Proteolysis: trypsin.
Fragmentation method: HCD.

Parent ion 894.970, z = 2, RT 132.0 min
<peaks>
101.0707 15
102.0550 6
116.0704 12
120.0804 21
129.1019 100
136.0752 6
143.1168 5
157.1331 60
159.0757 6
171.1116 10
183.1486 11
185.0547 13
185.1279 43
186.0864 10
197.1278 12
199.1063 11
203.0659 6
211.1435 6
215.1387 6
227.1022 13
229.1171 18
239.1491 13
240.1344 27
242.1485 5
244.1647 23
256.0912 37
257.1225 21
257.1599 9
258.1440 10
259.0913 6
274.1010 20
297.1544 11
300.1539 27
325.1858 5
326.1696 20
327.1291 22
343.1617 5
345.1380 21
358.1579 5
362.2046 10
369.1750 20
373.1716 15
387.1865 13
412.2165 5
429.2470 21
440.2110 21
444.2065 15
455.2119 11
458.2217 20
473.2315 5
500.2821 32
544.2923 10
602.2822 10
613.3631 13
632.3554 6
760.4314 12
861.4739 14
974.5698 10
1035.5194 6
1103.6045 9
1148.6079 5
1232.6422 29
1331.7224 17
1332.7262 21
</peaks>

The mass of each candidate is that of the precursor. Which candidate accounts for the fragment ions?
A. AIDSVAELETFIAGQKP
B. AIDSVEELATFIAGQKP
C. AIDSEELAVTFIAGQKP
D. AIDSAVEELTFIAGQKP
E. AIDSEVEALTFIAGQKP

D
b and y ions matched: 12 for A, 10 for B, 10 for C, 15 for D and 11 for E.

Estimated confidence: near certain, 99%
Matched peaks: 116.0704 is y(1) +P; 244.1647 is y(2) +K; 429.2470 is y(4) +GQ; 500.2821 is y(5) +A; 613.3631 is y(6) +I; 760.4314 is y(7) +F; 861.4739 is y(8) +T; 974.5698 is y(9) +L; 1103.6045 is y(10) +E; 1232.6422 is y(11) +E; 1331.7224 is y(12) +V; 185.1279 is b(2) +AI; 300.1539 is b(3) +D; 387.1865 is b(4) +S; 458.2217 is b(5) +A; 412.2165 is y(4)-NH3; 369.1750 is b(4)-H2O; 440.2110 is b(5)-H2O; 157.1331 is a(2); 143.1168 is int. AV-CO; 159.0757 is int. SA; 171.1116 is int. AV; 185.0547 is int. DS-H2O; 186.0864 is int. GQ; 197.1278 is int. LT-H2O; 203.0659 is int. DS; 215.1387 is int. LT; 229.1171 is int. ID; 240.1344 is int. SAV-H2O; 242.1485 is int. IAG; 256.0912 is int. DSA-H2O; 257.1225 is int. AGQ; 257.1599 is int. QK; 258.1440 is int. SAV; 259.0913 is int. EE; 274.1010 is int. DSA; 358.1579 is int. VEE; 362.2046 is int. LTF; 373.1716 is int. DSAV; 101.0707 is imm Q; 102.0550 is imm E; 120.0804 is imm F; 1332.7262 is y(12) 13C